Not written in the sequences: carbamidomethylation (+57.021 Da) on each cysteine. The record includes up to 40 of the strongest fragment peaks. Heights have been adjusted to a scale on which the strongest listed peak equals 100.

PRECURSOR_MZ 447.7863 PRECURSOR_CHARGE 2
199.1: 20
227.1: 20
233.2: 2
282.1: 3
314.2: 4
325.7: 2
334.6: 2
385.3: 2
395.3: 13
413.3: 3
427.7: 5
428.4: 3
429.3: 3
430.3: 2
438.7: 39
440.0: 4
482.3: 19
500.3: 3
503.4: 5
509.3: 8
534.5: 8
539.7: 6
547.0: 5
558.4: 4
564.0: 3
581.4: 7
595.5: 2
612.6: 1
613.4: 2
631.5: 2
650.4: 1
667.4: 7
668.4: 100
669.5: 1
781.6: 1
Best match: LISVSLPR(+10.01)
Confidence: confident
Other contenders: none in contention
Mods: a heavy SILAC label on R8; Chemical formula: C34[13C]6H73N7[15N]4O11; Monoisotopic mass: 893.5574 Da; Matched intensity: 77%; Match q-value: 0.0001; Protein: Large ribosomal subunit protein uL5 (rplE, A6QJ80); Taxon: Staphylococcus aureus; Residues the ladder does not order: P7-R8
Peak assignments: {"y6": 668.4, "precursor-H2O²⁺": 438.7, "b2": 227.1, "a2": 199.1, "y4": 482.3, "y3": 395.3, "y5": 581.4, "b3": 314.2, "b4": 413.3, "y2": 282.1, "b5": 500.3, "b6-H2O": 595.5, "b6": 613.4, "y6²⁺": 334.6, "y6-H2O": 650.4, "y6+i": 669.5}

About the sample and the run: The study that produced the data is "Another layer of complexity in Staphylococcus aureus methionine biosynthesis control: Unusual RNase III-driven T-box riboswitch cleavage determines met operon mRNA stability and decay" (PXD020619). The sample was prepared from Staphylococcus aureus subsp. aureus str. Newman. The sample: strain: Newman; material: cells; medium: chemically defined medium without methionine; treatment: methionine addition after methionine deprivation; dose: 10 mM methionine. The digesting enzyme was trypsin. Fragment m/z values are accurate only to about 0.5.